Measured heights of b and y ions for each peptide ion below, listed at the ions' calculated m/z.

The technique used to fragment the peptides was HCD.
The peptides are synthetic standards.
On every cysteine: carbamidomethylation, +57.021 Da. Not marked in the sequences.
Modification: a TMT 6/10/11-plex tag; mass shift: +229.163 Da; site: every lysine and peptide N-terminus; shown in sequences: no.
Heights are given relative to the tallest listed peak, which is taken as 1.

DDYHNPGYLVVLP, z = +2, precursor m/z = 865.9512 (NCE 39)
116.071=0.07 "y1"
229.155=0.03 "y2"
345.197=0.02 "b1"
460.224=0.21 "b2"
486.225=0.11 "b6^2+"
514.735=1.00 "b7^2+"
596.267=0.65 "b8^2+"
623.287=0.17 "b3"
652.809=0.24 "b9^2+"
702.343=0.03 "b10^2+"
760.346=0.23 "b4"
874.389=0.38 "b5"
1028.464=0.02 "b7"
1191.527=0.02 "b8"

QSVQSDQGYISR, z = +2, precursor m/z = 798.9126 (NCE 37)
175.119=0.30 "y1"
262.151=0.09 "y2"
358.229=0.44 "b1"
375.235=0.06 "y3"
445.261=0.30 "b2"
538.298=0.04 "y4"
544.329=0.27 "b3"
595.320=0.09 "y5"
672.388=0.26 "b4"
723.378=1.00 "y6"
759.420=0.09 "b5"
838.405=0.07 "y7"
874.447=0.54 "b6"
925.437=0.13 "y8"
1002.505=0.08 "b7"
1053.496=0.15 "y9"
1059.527=0.24 "b8"
1152.564=0.10 "y10"
1222.590=0.16 "b9"
1239.596=0.30 "y11"
1335.674=0.04 "b10"
1422.706=0.08 "b11"

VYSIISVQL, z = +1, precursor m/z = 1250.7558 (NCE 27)
260.160=0.02 "y2"
329.239=0.15 "b1"
492.302=0.17 "b2"
559.345=0.01 "y5"
579.334=0.26 "b3"
692.418=0.66 "b4"
805.502=1.00 "b5"
892.534=0.62 "b6"
922.524=0.02 "y8"
991.603=0.43 "b7"
1119.661=0.46 "b8"

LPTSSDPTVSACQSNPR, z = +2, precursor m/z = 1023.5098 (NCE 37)
175.119=0.04 "y1"
272.172=0.17 "y2"
343.254=1.00 "b1"
386.215=0.04 "y3"
440.307=0.03 "b2"
473.247=0.06 "y4"
541.355=0.06 "b3"
601.305=0.03 "y5"
608.791=0.02 "y11^2+"
628.387=0.04 "b4"
715.419=0.04 "b5"
761.336=0.06 "y6"
830.446=0.45 "b6"
852.386=0.03 "y16^2+"
919.405=0.15 "y8"
1018.473=0.05 "y9"
1028.546=0.03 "b8"
1119.521=0.02 "y10"
1127.615=0.03 "b9"
1216.574=0.99 "y11"
1331.601=0.02 "y12"
1418.633=0.02 "y13"
1505.665=0.03 "y14"
1703.765=0.10 "y16"

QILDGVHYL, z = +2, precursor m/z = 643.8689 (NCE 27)
295.165=0.06 "y2"
358.229=0.02 "b1"
432.224=0.16 "y3"
471.313=0.01 "b2"
496.790=1.00 "b7^2+"
578.322=0.48 "b8^2+"
584.397=0.02 "b3"
588.314=0.10 "y5"
699.424=0.15 "b4"
756.445=0.05 "b5"
855.514=0.29 "b6"
992.573=0.03 "b7"

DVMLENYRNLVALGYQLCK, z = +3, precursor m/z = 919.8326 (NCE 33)
345.197=1.00 "b1"
376.276=0.67 "y1"
444.266=0.33 "b2"
536.306=0.67 "y2"
649.390=0.67 "y3"
777.449=0.33 "y4"
788.921=0.67 "b11^2+"
817.433=0.33 "b5"
824.440=0.33 "b12^2+"
880.982=0.67 "b13^2+"
909.493=0.33 "b14^2+"
997.534=0.67 "y6"
1055.054=0.33 "b16^2+"
1111.596=0.33 "b17^2+"
1181.655=0.33 "y8"

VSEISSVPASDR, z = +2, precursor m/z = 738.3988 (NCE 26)
175.119=1.00 "y1"
290.146=0.03 "y2"
329.239=0.66 "b1"
377.178=0.03 "y3"
416.271=0.13 "b2"
448.215=0.01 "y4"
545.268=0.21 "y5"
545.313=0.25 "b3"
644.336=0.06 "y6"
658.397=0.23 "b4"
731.368=0.11 "y7"
745.429=0.09 "b5"
818.400=0.24 "y8"
832.461=0.14 "b6"
931.530=0.52 "b7"
1060.527=0.06 "y10"
1099.620=0.03 "b9"
1147.559=0.35 "y11"
1301.679=0.29 "b11"